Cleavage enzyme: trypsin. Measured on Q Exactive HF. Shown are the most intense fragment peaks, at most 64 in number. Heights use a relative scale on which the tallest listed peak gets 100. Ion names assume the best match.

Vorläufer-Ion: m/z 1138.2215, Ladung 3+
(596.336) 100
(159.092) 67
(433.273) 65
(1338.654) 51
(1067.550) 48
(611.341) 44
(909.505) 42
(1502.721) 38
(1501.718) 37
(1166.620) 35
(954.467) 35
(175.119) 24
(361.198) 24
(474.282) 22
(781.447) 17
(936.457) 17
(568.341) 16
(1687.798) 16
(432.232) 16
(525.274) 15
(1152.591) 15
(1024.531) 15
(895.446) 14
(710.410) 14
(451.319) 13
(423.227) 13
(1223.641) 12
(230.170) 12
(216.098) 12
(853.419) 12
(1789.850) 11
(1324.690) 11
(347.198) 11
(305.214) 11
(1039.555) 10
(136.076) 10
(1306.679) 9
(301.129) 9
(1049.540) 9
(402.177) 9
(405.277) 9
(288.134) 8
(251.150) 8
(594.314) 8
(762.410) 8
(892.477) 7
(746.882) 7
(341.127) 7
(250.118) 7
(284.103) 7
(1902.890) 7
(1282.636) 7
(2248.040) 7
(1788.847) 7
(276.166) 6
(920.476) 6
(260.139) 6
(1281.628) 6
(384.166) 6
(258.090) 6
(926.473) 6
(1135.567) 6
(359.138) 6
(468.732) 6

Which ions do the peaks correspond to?
immonium Y at 136.076 | immonium W at 159.092 | y1 at 175.119 | int(NT) at 216.098 | int(HL) at 251.150 | int(PC[Carbamidomethyl]) at 258.090 | int(TW-CO) at 260.139 | int(TW) at 288.134 | int(WN) at 301.129 | whole tag at 305.214 | int(PC[Carbamidomethyl]T-H2O) at 341.127 | y5-NH3^2+ at 347.198 | int(PC[Carbamidomethyl]T) at 359.138 | y2 at 361.198 | int(TWN-H2O) at 384.166 | int(TWN) at 402.177 | a1 at 405.277 | b1 at 433.273 | y3 at 474.282 | a2 at 568.341 | y4-NH3 at 594.314 | b2 at 596.336 | y4 at 611.341 | y5 at 710.410 | y6 at 781.447 | b4 at 853.419 | y7-NH3 at 892.477 | y7 at 909.505 | a5 at 926.473 | b5-H2O at 936.457 | b5 at 954.467 | y8 at 1024.531 | a6 at 1039.555 | b6-H2O at 1049.540 | b6 at 1067.550 | y9-NH3 at 1135.567 | y9 at 1152.591 | b7 at 1166.620 | b8 at 1223.641 | y10 at 1281.628 | y10 isotope at 1282.636 | b9-H2O at 1306.679 | b9 at 1324.690 | y11 at 1338.654 | y12 at 1501.718 | y12 isotope at 1502.721 | y13 at 1687.798 | y14 at 1788.847 | y14 isotope at 1789.850 | y15 at 1902.890

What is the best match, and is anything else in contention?
[TMTpro]-QYPC[Carbamidomethyl]TLVGTWNTWYGEQDQAVHLWR
Match confidence: almost certain, 99%
Also possible: none in contention

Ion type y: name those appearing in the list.
y1, y2, y3, y4, y5, y6, y7, y8, y9, y10, y11, y12, y13, y14 and y15.

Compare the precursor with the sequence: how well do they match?
The mass error is +0.2 ppm, as the calculated m/z is 1138.2213.

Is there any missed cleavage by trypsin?
No missed sites.